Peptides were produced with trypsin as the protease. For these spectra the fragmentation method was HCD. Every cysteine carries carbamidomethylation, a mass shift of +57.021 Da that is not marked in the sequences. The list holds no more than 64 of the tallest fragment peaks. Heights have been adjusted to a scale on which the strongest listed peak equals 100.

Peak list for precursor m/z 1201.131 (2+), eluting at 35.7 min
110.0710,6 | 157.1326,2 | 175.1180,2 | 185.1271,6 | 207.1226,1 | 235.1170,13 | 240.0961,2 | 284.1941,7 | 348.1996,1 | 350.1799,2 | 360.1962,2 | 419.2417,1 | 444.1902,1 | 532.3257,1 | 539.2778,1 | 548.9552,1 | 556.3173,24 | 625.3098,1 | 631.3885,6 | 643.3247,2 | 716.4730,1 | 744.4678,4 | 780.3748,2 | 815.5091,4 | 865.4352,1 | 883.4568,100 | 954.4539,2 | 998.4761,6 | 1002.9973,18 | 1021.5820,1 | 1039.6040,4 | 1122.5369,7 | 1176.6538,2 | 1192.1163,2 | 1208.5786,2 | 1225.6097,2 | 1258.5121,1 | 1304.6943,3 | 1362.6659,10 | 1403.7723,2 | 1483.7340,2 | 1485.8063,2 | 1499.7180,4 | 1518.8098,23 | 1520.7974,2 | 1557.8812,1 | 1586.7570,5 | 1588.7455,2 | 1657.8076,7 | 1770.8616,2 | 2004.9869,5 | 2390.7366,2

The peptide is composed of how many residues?
Number of residues: 23.

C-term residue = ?
R = arginine.

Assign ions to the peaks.
y1 at 175.1180, y4 at 360.1962, y6 at 556.3173, y9 at 883.4568, y10 at 998.4761, y12 at 1225.6097, y13 at 1362.6659, y14 at 1499.7180, y15 at 1586.7570, y17 at 1770.8616, y19 at 2004.9869, y19^2 at 1002.9973, b2 at 185.1271, b3 at 284.1941, b6 at 631.3885, b7 at 744.4678, b8 at 815.5091, b10 at 1039.6040, b11 at 1176.6538, b13 at 1403.7723, b14 at 1518.8098, y12-17 at 1208.5786, b10-18 at 1021.5820, a2 at 157.1326, a7 at 716.4730, prec-18^2 at 1192.1163, internal-PH-28 at 207.1226, internal-PH at 235.1170, internal-LPH at 348.1996, internal-PHIASH at 643.3247, immonium H at 110.0710

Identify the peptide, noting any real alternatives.
#1 ALVLPHIASHHQVDPTEPVGGAR (confidence 0.99)

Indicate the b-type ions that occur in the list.
b2, b3, b6, b7, b8, b10, b11, b13 and b14.

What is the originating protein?
Retrotransposon-derived protein PEG10 (PEG10, Q86TG7), residues 256 to 278.

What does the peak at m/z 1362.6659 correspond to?
Peak at m/z 1362.6659, assigned y13: the last 13 residues (HQVDPTEPVGGAR), charge 1+.